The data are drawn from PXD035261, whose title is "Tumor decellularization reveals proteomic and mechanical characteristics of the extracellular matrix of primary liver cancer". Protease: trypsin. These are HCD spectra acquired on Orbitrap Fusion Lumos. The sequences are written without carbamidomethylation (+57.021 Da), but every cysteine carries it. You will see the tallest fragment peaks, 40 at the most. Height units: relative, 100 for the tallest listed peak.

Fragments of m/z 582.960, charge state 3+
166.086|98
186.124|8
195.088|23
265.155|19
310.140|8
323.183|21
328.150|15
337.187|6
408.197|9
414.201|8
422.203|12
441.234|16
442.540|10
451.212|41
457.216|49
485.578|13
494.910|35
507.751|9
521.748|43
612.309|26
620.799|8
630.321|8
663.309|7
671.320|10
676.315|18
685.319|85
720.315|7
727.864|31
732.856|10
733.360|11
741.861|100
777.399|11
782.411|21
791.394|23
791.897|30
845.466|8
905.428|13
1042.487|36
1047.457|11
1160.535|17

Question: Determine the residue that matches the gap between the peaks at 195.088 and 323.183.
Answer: The gap is 128.095, which matches lysine (K), residue mass 128.095.

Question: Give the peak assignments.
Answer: y1 = 166.086, y2 = 265.155, b2 = 195.088, b3 = 323.183, b8 = 905.428, b9 = 1042.487, b9^2 = 521.748, b11^2 = 620.799, b12^2 = 685.319, b13^2 = 741.861, b14^2 = 791.394, b12-H2O^2 = 676.315, b13-H2O^2 = 732.856, internal GK = 186.124, internal PTE-H2O = 310.140, internal PTE = 328.150, internal PTEL = 441.234, internal PECPVH = 720.315, b13-H2O^2+i = 733.360, b14^2+i = 791.897

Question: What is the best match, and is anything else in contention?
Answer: HGKPECPVHPTELVF - 99%

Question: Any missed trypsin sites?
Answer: None.

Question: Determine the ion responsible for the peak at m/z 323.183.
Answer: The ion observed at m/z 323.183 is b3. It represents the first 3 residues (HGK), charge 1+.